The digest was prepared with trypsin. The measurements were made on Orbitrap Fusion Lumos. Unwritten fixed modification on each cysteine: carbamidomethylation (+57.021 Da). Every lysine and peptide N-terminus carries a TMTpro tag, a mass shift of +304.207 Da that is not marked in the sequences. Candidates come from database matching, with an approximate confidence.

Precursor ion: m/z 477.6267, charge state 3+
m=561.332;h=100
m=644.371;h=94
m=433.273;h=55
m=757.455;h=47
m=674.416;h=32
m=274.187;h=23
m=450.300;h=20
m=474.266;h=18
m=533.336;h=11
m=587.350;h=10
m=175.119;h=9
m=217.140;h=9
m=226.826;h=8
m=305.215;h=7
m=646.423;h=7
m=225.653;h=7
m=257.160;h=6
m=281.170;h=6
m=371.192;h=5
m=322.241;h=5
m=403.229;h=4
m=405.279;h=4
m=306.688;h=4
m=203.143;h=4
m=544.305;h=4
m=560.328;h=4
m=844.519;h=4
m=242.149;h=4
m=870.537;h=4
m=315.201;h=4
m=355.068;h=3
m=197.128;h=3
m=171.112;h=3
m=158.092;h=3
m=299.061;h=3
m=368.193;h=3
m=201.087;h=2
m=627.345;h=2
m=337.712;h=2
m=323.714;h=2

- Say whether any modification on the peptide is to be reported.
  No.

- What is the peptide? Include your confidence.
  QQIIGLAEVR (very strong)

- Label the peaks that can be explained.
  158.092 y1-NH3, 171.112 IG internal, 175.119 y1, 201.087 AE internal, 242.149 QI internal, 257.160 y2-NH3, 274.187 y2, 305.215 tag ion, 371.192 GLAE internal, 403.229 y3, 405.279 a1, 433.273 b1, 474.266 y4, 533.336 a2, 544.305 b2-NH3, 561.332 b2, 587.350 y5, 627.345 y6-NH3, 644.371 y6, 646.423 a3, 674.416 b3, 757.455 y7, 844.519 b5, 870.537 y8

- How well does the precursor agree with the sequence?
  Expected m/z 477.6265; deviation +0.4 ppm.

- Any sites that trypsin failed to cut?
  It has none.

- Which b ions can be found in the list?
  b1, b2, b3 and b5.